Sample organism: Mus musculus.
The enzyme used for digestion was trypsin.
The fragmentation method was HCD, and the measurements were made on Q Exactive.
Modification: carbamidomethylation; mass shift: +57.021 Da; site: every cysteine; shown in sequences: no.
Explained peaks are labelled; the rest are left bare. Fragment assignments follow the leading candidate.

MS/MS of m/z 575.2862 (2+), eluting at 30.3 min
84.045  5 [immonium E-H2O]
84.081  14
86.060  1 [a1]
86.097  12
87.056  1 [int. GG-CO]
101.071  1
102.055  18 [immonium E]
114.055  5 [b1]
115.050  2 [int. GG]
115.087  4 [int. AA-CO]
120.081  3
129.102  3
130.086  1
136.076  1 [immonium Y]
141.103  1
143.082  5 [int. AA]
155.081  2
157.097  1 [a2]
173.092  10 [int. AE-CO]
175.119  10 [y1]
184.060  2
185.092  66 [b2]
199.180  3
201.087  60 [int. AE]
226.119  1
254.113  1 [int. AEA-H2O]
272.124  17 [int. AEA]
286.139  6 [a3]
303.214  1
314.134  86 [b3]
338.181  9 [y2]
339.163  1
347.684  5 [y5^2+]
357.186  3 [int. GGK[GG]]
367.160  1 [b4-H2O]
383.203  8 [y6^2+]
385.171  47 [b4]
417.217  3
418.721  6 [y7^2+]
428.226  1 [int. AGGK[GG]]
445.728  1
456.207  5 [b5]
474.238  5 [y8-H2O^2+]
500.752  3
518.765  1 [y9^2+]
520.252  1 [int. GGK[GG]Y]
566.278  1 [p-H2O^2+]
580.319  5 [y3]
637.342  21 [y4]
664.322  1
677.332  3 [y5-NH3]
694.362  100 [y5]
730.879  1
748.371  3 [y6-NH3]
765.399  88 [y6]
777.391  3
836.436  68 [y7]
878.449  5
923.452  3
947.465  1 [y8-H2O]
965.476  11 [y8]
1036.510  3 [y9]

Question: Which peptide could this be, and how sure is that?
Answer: [Acetyl]-AAEAAGGK[GG]YR [99%]